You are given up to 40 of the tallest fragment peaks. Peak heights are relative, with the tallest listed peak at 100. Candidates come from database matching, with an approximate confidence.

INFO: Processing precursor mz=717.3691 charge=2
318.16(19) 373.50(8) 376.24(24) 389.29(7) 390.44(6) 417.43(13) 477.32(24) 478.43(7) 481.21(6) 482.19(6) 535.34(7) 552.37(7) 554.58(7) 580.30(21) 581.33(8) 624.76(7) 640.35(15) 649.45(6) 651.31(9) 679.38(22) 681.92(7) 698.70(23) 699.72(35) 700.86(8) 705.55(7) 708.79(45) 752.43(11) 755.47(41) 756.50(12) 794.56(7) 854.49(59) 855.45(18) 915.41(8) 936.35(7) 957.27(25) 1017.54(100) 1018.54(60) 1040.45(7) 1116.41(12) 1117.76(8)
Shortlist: {"FGLVYVDYTTQK": "99%"}
Theoretical neutral mass: 1432.7238 Da | Precursor mass error: -0.1 ppm | Explained intensity: 71% | Bonds covered: 7 of 11 | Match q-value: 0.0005 | Species: Butyrivibrio fibrisolvens
Marked peaks:
318.16(19)(b3) 373.50(8)(unknown) 376.24(24)(y3) 389.29(7)(a4) 390.44(6)(unknown) 417.43(13)(b4) 477.32(24)(y4) 478.43(7)(y4 M+1) 481.21(6)(unknown) 482.19(6)(unknown) 535.34(7)(unknown) 552.37(7)(a5) 554.58(7)(unknown) 580.30(21)(b5) 581.33(8)(b5 M+1) 624.76(7)(unknown) 640.35(15)(y5) 649.45(6)(unknown) 651.31(9)(unknown) 679.38(22)(b6) 681.92(7)(unknown) 698.70(23)(unknown) 699.72(35)(unknown) 700.86(8)(unknown) 705.55(7)(unknown) 708.79(45)(prec-H2O^2) 752.43(11)(unknown) 755.47(41)(y6) 756.50(12)(y6 M+1) 794.56(7)(b7) 854.49(59)(y7) 855.45(18)(y7 M+1) 915.41(8)(unknown) 936.35(7)(unknown) 957.27(25)(unknown) 1017.54(100)(y8) 1018.54(60)(y8 M+1) 1040.45(7)(b9-H2O) 1116.41(12)(unknown) 1117.76(8)(unknown)

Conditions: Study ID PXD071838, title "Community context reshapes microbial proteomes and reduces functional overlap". Digestion protease: trypsin. Acquired with CID fragmentation. Fragment tolerance: 0.5 m/z.